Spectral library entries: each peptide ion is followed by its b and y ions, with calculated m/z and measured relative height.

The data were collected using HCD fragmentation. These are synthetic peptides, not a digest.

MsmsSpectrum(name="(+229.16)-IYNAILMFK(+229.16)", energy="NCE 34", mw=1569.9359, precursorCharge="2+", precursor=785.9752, msms=[(343.2543,100,"b_1"),(376.2757,52,"y_1"),(506.3176,42,"b_2"),(523.3442,56,"y_2"),(620.3605,36,"b_3"),(654.3846,53,"y_3"),(691.3976,55,"b_4"),(767.4687,69,"y_4"),(804.4817,64,"b_5"),(880.5527,27,"y_5"),(917.5658,43,"b_6"),(951.5899,15,"y_6"),(1048.6062,23,"b_7"),(1065.6328,18,"y_7"),(1195.6747,6,"b_8"),(1228.6962,27,"y_8")])

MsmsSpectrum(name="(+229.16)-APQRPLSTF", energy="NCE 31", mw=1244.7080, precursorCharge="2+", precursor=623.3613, msms=[(166.0863,7,"y_1"),(267.1339,13,"y_2"),(301.2073,80,"b_1"),(341.7135,25,"b_4(2+)"),(354.1660,3,"y_3"),(390.2399,2,"b_5(2+)"),(398.2601,2,"b_2"),(446.7820,4,"b_6(2+)"),(473.2613,4,"y_8(2+)"),(490.2979,10,"b_7(2+)"),(526.3187,11,"b_3"),(540.8218,22,"b_8(2+)"),(564.3028,16,"y_5"),(682.4198,7,"b_4"),(720.4039,3,"y_6"),(945.5153,100,"y_8"),(979.5886,2,"b_7")])

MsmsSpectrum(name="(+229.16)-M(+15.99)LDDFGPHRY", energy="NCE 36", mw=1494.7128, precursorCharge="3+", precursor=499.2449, msms=[(182.0812,9,"y_1"),(238.1242,11,"y_3(2+)"),(286.6506,43,"y_4(2+)"),(315.1613,32,"y_5(2+)"),(338.1823,22,"y_2"),(377.2056,29,"b_1"),(388.6956,17,"y_6(2+)"),(446.2090,3,"y_7(2+)"),(475.2412,51,"y_3"),(490.2897,18,"b_2"),(572.2939,75,"y_4"),(605.3166,15,"b_3"),(629.3154,100,"y_5"),(720.3436,57,"b_4"),(776.3839,18,"y_6"),(867.4120,2,"b_5"),(891.4108,6,"y_7"),(924.4334,5,"b_6"),(1006.4377,5,"y_8")])

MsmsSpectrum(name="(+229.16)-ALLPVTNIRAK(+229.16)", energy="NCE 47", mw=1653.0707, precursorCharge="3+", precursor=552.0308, msms=[(301.2073,62,"b_1"),(302.2106,8,"y_3(2+)"),(358.7527,2,"y_4(2+)"),(376.2757,22,"y_1"),(414.2914,80,"b_2"),(415.7741,1,"y_5(2+)"),(447.3128,34,"y_2"),(527.3754,100,"b_3"),(564.3585,19,"y_8(2+)"),(603.4139,1,"y_3"),(604.3898,1,"b_9(2+)"),(620.9006,4,"y_9(2+)"),(624.4282,4,"b_4"),(677.4426,3,"y_10(2+)"),(716.4980,2,"y_4"),(723.4966,7,"b_5"),(824.5443,2,"b_6"),(830.5410,2,"y_5"),(931.5886,4,"y_6"),(938.5872,2,"b_7"),(1030.6571,4,"y_7"),(1127.7098,25,"y_8"),(1240.7938,3,"y_9")])

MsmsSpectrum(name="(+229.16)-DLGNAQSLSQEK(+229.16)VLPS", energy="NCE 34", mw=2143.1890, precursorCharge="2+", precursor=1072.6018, msms=[(203.1026,15,"y_2"),(316.1867,4,"y_3"),(345.1971,59,"b_1"),(458.2812,23,"b_2"),(515.3027,15,"b_3"),(615.3688,2,"y_9(2+)"),(629.3456,31,"b_4"),(700.3827,20,"b_5"),(772.5130,12,"y_5"),(828.4413,25,"b_6"),(843.9648,2,"y_14(2+)"),(865.4779,100,"b_12(2+)"),(915.0121,81,"b_13(2+)"),(971.5541,57,"b_14(2+)"),(1020.0805,2,"b_15(2+)"),(1028.5574,13,"b_8"),(1116.6462,10,"y_8"),(1316.7623,5,"y_10"),(1372.6906,13,"b_11")])

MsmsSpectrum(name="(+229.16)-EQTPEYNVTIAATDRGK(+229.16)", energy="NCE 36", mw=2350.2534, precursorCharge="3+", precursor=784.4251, msms=[(295.2028,88,"y_3(2+)"),(359.2128,61,"b_1"),(376.2757,24,"y_1"),(403.2401,5,"y_5(2+)"),(433.2972,30,"y_2"),(438.7587,4,"y_6(2+)"),(474.2772,8,"y_7(2+)"),(487.2714,65,"b_2"),(530.8193,8,"y_8(2+)"),(581.3431,14,"y_9(2+)"),(588.3190,93,"b_3"),(630.8773,9,"y_10(2+)"),(687.8987,12,"y_11(2+)"),(769.4304,24,"y_12(2+)"),(805.4730,11,"y_5"),(814.4144,75,"b_5"),(833.9517,6,"y_13(2+)"),(876.5101,25,"y_6"),(882.4781,100,"y_14(2+)"),(933.0020,27,"y_15(2+)"),(947.5472,49,"y_7"),(959.9890,7,"b_15(2+)"),(977.4777,33,"b_6"),(997.0312,19,"y_16(2+)"),(1060.6312,25,"y_8"),(1091.5206,49,"b_7"),(1161.6790,45,"y_9"),(1190.5891,14,"b_8"),(1260.7473,11,"y_10"),(1291.6367,14,"b_9"),(1374.7903,14,"y_11"),(1537.8535,6,"y_12"),(1762.8696,7,"b_14"),(1763.9490,15,"y_14")])